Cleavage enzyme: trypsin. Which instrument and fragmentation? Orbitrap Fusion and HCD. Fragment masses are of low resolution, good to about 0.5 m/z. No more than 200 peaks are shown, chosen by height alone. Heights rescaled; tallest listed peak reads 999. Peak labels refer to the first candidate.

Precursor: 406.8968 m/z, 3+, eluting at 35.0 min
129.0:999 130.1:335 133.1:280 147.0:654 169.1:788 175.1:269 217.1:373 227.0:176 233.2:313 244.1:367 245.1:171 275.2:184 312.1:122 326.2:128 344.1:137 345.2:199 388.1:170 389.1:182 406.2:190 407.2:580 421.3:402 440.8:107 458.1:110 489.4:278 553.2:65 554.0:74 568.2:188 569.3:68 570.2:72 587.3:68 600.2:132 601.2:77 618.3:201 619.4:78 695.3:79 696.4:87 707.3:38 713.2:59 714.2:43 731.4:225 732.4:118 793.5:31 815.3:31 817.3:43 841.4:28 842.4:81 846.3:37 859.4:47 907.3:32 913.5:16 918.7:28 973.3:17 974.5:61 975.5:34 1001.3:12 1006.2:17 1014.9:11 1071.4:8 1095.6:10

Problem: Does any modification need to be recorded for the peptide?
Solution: None.

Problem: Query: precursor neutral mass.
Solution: Subtract 1.00728 from the m/z and multiply the result by 3: 1217.669 Da.

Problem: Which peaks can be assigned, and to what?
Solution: 147.0 is y(1) +K | 275.2 is y(2) +K | 388.1 is y(3) +L | 489.4 is y(4) +T | 618.3 is y(5) +E | 731.4 is y(6) +L | 859.4 is y(7) +Q | 974.5 is y(8) +D | 553.2 is y(9)(2+) +M | 129.0 is y(1)-H2O | 841.4 is y(7)-H2O | 421.3 is y(7)-H2O(2+) | 227.0 is b(2)-H2O | 217.1 is a(2) | 619.4 is y(5)+i | 732.4 is y(6)+i | 975.5 is y(8)+i

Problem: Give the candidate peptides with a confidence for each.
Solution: LMDQLETLKK, 99%

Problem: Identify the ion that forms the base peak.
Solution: Peak at m/z 129.0, assigned y(1)-H2O: the last residue (K), charge 1+ after loss of water.

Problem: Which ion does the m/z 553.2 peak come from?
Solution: Peak m/z 553.2 -> y(9)(2+): the last 9 residues (MDQLETLKK), charge 2+.